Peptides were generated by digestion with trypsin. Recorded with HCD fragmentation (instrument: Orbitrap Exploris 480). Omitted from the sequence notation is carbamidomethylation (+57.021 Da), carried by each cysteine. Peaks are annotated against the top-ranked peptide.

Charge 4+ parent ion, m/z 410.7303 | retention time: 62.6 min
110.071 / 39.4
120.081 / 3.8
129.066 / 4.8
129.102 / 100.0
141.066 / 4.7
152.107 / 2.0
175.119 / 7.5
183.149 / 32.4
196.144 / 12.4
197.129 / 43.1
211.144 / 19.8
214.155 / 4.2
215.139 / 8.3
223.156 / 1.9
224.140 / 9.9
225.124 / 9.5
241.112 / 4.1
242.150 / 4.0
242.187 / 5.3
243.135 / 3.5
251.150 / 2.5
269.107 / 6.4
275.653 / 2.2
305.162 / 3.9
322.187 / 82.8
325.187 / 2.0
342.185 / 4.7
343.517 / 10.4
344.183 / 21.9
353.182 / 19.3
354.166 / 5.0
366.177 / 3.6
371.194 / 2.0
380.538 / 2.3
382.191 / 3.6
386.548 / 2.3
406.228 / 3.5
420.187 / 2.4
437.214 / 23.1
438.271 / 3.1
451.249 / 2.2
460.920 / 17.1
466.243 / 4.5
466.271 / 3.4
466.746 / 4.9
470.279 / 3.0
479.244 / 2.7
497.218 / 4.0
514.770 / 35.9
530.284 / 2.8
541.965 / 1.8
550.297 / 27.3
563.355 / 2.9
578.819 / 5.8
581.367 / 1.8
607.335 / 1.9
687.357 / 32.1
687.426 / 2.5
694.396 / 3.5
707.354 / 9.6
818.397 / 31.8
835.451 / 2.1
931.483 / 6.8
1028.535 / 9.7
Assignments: 175.12 y(1) +R, 322.19 y(2) +F, 437.21 y(3) +D, 550.30 y(4) +L, 275.65 y(4)²⁺, 687.36 y(5) +H, 344.18 y(5)²⁺, 818.40 y(6) +M, 931.48 y(7) +I, 466.24 y(7)²⁺, 1028.54 y(8) +P, 514.77 y(8)²⁺, 343.52 y(8)³⁺, 578.82 y(9)²⁺ +K, 242.15 b(2) +QL, 371.19 b(3) +E, 305.16 y(2)-NH3, 420.19 y(3)-NH3, 224.14 b(2)-H2O, 225.12 b(2)-NH3, 353.18 b(3)-H2O, 354.17 b(3)-NH3, 466.27 b(4)-H2O, 214.16 a(2), 406.23 parent-H2O⁴⁺, 183.15 int(PI-CO), 211.14 int(PI), 215.14 int(LE-CO), 223.16 int(HL-CO), 241.11 int(MH-CO), 242.19 int(LK), 243.14 int(LE), 251.15 int(HL), 269.11 int(MH), 342.19 int(PIM), 366.18 int(HLD), 382.19 int(IMH), 470.28 int(KPIM), 479.24 int(PIMH), 497.22 int(MHLD), 707.35 int(PIMHLD), 110.07 immonium H, 120.08 immonium F, 466.75 y(7)²⁺ 13C
Best hit: QLELKPIMHLDFR (very high, 99%)
Modifications: none; Formula: C75H122N20O19S; Calculated monoisotopic mass: 1638.8916 Da; Intensity explained: 71%; Cleavages seen: 11 of 12; Specificity: one end was not made by the enzyme; Order not fixed by the main ion series: Q1-L2